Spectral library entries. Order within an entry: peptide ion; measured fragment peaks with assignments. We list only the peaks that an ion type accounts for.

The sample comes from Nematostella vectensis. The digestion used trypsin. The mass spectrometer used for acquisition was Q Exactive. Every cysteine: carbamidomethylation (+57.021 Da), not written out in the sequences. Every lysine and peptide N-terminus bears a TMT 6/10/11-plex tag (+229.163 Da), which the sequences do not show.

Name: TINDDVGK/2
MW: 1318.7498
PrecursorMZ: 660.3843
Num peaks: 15
230.170 100 tag ion
303.222 9 a1+
331.217 22 b1+
376.275 10 y1+
416.307 4 a2+
433.296 17 y2+
444.301 8 b2+
532.364 20 y3+
558.343 4 b3+
647.391 12 y4+
673.370 13 b4+
788.397 17 b5+
876.457 7 y6+
887.467 2 b6+
989.549 3 y7+
Chance of being right: 0.99

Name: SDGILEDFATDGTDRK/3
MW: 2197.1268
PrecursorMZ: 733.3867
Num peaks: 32
102.055 3 immonium E
120.081 21 immonium F
230.169 38 tag ion
317.201 5 b1+
358.159 3 internal LED
376.274 13 y1+
432.228 25 b2+
489.248 9 b3+
515.349 3 y2-NH3+
532.375 39 y2+
574.337 7 a4+
602.333 19 b4+
630.376 3 y3-NH3+
677.840 5 y10++
715.417 12 b5+
742.361 3 y11++
787.459 3 y5-H2O+
788.442 6 y5-NH3+
805.470 100 y5+
844.459 7 b6+
903.473 4 y6-NH3+
959.483 33 b7+
1004.514 3 y7-NH3+
1092.576 3 y8+
1106.553 5 b8+
1177.589 5 b9+
1239.648 33 y9+
1354.668 3 y10+
1393.664 10 b11+
1596.800 5 y12+
1766.906 9 y14+
1881.940 4 y15+
Chance of being right: 0.90